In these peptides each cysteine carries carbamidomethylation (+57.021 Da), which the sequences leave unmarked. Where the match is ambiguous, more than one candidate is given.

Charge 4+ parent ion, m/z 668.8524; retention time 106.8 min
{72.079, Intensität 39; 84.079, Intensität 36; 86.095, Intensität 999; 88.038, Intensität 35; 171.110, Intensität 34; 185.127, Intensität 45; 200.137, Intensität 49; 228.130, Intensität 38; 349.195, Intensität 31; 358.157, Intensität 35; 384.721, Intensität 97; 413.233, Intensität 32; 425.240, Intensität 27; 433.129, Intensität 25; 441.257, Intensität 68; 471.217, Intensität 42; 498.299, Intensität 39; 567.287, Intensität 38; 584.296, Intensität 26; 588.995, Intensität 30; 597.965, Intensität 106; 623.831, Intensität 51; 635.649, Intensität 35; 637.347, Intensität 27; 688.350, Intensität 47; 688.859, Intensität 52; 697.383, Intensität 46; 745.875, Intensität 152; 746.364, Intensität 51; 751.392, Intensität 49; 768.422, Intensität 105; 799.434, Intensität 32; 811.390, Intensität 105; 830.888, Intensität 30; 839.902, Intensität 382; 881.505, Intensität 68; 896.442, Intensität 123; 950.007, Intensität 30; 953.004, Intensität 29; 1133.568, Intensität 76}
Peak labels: {"1133.568": "y10", "567.287": "y10^2+", "623.831": "y11^2+ +L", "688.350": "y12^2+ +E", "745.875": "y13^2+ +D", "811.390": "y14^2+ +M", "839.902": "y15^2+ +G", "896.442": "y16^2+ +L", "597.965": "y16^3+", "953.004": "y17^2+ +I", "635.649": "y17^3+", "228.130": "b2 +NL", "471.217": "b4 +QD", "584.296": "b5 +I", "697.383": "b6 +I", "768.422": "b7 +A", "881.505": "b8 +I", "830.888": "y15-H2O^2+", "751.392": "b7-NH3", "200.137": "a2", "171.110": "int. LG", "185.127": "int. IA", "358.157": "int. DEL", "72.079": "immonium V", "86.095": "immonium L/I", "88.038": "immonium D"}
Putative peptide: NLQDIIAILGMDELSEDDKLTVAR
Confidence in the match: 99%
Next best: none
Modified residues: none
Monoisotopic mass: 2671.3738 Da
Precursor error: +2.5 ppm
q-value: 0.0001
Protein: ATP synthase subunit beta (L484_025862, W9R2H6)
Residues: 459-482
Measured neutral mass: 2671.380 Da
Stretches of unproven order: N1-L2, Q3-D4, S15-R24

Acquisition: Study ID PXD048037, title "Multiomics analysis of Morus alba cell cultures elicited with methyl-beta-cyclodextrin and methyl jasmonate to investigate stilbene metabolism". The sample under study is from Morus alba. The sample: material: suspension culture cells; extract: total protein, phenol extraction, tryptic digest. enzyme=trypsin. The instrument was 6550 iFunnel Q-TOF LC/MS, and the fragmentation method was CID.